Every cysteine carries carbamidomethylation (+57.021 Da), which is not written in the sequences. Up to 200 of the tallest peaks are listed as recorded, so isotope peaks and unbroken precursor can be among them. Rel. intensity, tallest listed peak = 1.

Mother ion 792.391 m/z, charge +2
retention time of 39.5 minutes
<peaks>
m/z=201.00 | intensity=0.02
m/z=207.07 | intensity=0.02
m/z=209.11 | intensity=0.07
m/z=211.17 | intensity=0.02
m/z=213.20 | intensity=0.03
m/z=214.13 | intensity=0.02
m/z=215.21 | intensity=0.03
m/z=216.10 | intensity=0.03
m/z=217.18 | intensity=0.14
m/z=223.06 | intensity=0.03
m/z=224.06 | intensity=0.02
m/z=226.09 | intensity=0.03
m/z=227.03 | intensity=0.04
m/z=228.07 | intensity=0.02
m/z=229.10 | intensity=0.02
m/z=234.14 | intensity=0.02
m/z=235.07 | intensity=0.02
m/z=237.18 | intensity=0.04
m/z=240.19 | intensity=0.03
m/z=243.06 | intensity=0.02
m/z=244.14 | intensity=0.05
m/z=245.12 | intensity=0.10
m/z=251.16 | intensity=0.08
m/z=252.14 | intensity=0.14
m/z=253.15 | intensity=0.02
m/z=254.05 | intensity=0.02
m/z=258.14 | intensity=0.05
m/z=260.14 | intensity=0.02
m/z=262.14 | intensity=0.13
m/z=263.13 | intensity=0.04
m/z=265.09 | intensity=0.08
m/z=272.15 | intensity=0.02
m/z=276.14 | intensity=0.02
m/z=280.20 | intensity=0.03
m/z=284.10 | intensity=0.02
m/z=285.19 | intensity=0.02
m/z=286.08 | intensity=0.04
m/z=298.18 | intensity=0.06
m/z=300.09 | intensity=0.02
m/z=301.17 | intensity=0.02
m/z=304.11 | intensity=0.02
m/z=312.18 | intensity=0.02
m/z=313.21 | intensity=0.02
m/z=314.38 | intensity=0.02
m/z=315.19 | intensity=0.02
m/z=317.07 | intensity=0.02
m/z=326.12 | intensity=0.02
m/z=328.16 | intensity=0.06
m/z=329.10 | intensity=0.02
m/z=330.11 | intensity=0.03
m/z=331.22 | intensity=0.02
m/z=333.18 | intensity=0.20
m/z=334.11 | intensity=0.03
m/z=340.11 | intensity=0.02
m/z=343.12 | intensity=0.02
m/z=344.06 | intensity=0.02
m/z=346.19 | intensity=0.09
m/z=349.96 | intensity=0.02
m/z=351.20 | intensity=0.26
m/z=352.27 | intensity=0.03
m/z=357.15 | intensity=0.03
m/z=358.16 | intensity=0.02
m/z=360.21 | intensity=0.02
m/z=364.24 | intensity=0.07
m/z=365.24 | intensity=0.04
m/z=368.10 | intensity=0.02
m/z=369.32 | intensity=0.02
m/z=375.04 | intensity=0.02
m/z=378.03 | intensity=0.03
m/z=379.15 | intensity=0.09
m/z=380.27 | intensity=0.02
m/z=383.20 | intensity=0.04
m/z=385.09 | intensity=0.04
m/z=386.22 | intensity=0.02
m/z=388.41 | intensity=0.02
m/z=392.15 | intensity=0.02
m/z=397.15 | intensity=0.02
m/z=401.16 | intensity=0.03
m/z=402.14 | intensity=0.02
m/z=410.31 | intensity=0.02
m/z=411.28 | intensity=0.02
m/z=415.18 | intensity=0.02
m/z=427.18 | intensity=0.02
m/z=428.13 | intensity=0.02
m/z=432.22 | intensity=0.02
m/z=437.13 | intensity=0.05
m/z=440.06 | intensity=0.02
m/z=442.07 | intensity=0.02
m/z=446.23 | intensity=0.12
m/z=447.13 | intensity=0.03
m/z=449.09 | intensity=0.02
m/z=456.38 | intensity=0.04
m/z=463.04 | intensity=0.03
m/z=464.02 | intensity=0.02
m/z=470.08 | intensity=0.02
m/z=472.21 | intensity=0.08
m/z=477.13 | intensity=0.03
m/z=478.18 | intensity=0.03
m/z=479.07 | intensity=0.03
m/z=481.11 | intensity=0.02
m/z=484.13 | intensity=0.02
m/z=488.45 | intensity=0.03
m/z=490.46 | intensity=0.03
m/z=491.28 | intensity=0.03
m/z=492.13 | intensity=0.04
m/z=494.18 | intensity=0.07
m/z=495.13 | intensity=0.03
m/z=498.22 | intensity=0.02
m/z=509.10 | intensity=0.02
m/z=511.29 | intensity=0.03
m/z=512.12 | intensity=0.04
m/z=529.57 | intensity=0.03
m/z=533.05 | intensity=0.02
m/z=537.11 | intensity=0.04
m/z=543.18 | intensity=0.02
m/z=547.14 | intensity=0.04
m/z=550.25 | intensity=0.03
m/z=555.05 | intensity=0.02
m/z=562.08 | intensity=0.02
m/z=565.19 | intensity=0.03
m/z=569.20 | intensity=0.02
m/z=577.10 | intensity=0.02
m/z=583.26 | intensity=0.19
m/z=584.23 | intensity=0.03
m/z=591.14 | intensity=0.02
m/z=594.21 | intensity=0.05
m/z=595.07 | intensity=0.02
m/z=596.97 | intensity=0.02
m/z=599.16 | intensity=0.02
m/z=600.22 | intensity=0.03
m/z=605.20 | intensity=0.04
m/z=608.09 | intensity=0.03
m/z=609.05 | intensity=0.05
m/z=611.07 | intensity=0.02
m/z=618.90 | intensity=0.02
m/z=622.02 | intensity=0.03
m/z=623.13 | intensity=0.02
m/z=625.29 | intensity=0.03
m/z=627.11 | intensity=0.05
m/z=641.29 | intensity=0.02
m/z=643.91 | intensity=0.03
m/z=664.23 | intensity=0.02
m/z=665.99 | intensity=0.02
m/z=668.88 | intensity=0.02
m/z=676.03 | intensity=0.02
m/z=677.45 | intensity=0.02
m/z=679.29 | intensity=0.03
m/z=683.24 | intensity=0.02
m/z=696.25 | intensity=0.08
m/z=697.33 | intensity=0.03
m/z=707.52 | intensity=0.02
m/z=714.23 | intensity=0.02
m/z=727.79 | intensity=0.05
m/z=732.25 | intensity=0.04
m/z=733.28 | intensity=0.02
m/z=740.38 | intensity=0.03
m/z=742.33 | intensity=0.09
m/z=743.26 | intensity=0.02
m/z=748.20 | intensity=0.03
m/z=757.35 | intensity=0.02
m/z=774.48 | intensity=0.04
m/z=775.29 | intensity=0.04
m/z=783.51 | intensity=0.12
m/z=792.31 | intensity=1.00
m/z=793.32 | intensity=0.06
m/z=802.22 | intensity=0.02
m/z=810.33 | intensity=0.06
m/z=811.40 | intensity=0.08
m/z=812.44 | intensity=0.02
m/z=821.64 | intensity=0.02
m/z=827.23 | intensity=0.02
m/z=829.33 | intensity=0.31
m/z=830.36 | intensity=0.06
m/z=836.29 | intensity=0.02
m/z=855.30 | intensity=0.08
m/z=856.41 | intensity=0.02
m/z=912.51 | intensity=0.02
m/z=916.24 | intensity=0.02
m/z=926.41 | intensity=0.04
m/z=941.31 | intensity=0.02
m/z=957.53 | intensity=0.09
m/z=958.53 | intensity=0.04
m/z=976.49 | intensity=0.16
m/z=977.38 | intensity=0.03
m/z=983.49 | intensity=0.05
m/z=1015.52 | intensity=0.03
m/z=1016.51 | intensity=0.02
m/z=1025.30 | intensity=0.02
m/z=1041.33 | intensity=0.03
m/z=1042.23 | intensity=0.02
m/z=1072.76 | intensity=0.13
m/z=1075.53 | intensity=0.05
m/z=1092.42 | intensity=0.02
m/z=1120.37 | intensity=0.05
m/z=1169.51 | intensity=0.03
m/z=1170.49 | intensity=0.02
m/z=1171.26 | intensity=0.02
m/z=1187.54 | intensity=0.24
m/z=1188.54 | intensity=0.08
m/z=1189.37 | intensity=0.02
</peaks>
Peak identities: 1187.54 y10; 333.18 y3; 583.26 y5; 262.14 y2; 783.51 precursor-H2O 2+; 446.23 y4; 245.12 y2-NH3; 957.53 y8; 379.15 b4-H2O; 1188.54 y10 isotope; 696.25 y6; 494.18 b5-H2O; 209.11 b2-H2O; 298.18 b3; 244.14 y2-H2O; 958.53 y8 isotope; 227.03 b2; 1169.51 y10-H2O; 280.20 b3-H2O; 495.13 b5-H2O isotope; 697.33 y6 isotope; 447.13 y4 isotope; 584.23 y5 isotope; 397.15 b4; 380.27 b4-H2O isotope
Best candidate: EPAVDDFNLHIADK (confidence 99%)
PTMs: none
Theoretical neutral mass: 1582.7627 Da
Backbone bonds with an ion: 9 of 13
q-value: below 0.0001

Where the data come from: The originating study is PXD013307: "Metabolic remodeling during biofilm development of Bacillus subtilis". Derived from Bacillus subtilis subsp. subtilis NCIB 3610 = ATCC 6051 = DSM 10. Proteolysis was carried out with trypsin. Fragmentation mode: HCD. The fragment scans are low resolution (about ±0.5 m/z).